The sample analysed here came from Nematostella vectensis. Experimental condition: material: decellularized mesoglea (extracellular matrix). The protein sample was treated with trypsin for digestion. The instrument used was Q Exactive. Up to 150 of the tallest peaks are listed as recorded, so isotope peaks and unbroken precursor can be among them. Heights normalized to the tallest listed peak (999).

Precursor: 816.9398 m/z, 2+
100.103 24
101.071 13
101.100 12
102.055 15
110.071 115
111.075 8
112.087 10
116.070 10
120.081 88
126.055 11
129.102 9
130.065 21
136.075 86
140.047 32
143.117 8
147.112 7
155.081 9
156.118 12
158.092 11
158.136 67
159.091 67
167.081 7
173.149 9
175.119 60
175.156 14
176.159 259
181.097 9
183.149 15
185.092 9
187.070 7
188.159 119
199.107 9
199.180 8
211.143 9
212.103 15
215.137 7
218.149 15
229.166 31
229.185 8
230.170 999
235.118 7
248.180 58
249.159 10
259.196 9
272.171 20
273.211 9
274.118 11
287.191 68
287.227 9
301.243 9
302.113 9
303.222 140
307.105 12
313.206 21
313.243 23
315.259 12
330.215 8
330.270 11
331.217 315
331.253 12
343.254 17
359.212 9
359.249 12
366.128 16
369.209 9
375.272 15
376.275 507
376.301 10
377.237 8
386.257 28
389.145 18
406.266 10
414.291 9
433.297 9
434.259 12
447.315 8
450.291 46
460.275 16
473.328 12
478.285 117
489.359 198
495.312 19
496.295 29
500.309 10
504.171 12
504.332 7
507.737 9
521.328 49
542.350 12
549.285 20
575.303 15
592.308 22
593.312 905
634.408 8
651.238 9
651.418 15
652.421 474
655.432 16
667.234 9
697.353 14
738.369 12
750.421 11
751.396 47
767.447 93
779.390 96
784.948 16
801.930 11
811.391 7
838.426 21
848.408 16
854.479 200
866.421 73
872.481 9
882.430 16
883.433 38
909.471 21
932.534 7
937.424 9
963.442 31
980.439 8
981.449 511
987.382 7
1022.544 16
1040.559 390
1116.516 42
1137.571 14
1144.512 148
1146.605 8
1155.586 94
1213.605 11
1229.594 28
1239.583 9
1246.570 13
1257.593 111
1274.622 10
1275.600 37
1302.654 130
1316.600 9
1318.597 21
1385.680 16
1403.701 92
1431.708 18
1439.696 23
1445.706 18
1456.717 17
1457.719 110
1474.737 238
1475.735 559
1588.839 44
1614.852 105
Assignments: {"376.28": "y1", "489.36": "y2", "652.42": "y3", "767.45": "y4", "854.48": "y5", "1040.56": "y6", "1155.59": "y7", "1302.65": "y8", "331.22": "b1", "478.29": "b2", "593.31": "b3", "779.39": "b4", "866.42": "b5", "981.45": "b6", "1144.51": "b7", "1257.59": "b8", "359.25": "y1-NH3", "634.41": "y3-H2O", "750.42": "y4-NH3", "1022.54": "y6-H2O", "1137.57": "y7-H2O", "460.28": "b2-H2O", "575.30": "b3-H2O", "848.41": "b5-H2O", "963.44": "b6-H2O", "1239.58": "b8-H2O", "303.22": "a1", "450.29": "a2", "751.40": "a4", "838.43": "a5", "1116.52": "a7", "1229.59": "a8", "274.12": "internal-WS", "302.11": "internal-DW", "366.13": "internal-SDY", "389.15": "internal-DWS", "504.17": "internal-DWSD", "120.08": "F immonium", "136.08": "Y immonium", "159.09": "W immonium", "230.17": "whole tag"}
Candidate: [TMT6plex]-TFDWSDYLK[TMT6plex] [high]
Molecular formula: C72[13C]8H115N13[15N]2O21
Monoisotopic mass: 1631.8601 Da
Error: +3.0 ppm
Source protein: FCS-type domain-containing protein (NEMVEDRAFT_v1g95089, A7RVM8)
Location: 91-99
Residues whose order the peaks leave open: none